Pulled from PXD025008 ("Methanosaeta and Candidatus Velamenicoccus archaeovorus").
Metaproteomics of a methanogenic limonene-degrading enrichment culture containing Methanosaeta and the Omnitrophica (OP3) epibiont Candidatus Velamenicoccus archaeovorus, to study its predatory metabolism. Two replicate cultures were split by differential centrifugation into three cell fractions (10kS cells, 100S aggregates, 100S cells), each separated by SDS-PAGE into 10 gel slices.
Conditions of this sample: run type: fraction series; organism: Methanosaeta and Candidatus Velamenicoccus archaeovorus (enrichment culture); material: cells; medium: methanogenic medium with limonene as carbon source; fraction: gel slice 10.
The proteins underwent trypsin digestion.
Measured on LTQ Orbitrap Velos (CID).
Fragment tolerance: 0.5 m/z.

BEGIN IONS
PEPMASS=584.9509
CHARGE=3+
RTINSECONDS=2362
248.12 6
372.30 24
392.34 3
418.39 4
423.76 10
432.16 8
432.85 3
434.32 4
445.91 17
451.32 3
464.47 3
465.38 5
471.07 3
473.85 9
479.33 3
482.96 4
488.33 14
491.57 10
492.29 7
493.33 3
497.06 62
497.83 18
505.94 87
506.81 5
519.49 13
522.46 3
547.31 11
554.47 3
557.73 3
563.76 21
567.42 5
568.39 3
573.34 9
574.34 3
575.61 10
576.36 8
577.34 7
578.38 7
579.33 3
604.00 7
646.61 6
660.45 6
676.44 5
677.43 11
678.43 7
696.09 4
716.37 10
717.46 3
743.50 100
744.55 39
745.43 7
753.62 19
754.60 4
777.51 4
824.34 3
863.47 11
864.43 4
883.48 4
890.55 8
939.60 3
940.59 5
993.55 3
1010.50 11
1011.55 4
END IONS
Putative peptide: WRGDSNFM[+15.9949]PVIADTK
Assignment confidence: very strong, 99%
Alternative assignments: -
Elemental formula: C77H117N21O24S; Monoisotopic mass: 1751.8301 Da; Intensity explained: 65%; Bond coverage: 10 of 14; Neutral mass: 1751.831 Da
Peak labels:
mz,ion
372.30,a3+ or y7++
434.32,y4+
445.91,y8++
497.06,b8-H2O++
505.94,b8++
519.49,y9++
547.31,y5+
554.47,b9++
576.36,y10++
604.00,b10++
660.45,b11++
677.43,y12++
696.09,b12++
716.37,b6+
717.46,b6+ M+1
743.50,y7+
744.55,y7+ M+1
753.62,b13++
863.47,b7+
864.43,b7+ M+1
890.55,y8+
1010.50,b8+
1011.55,b8+ M+1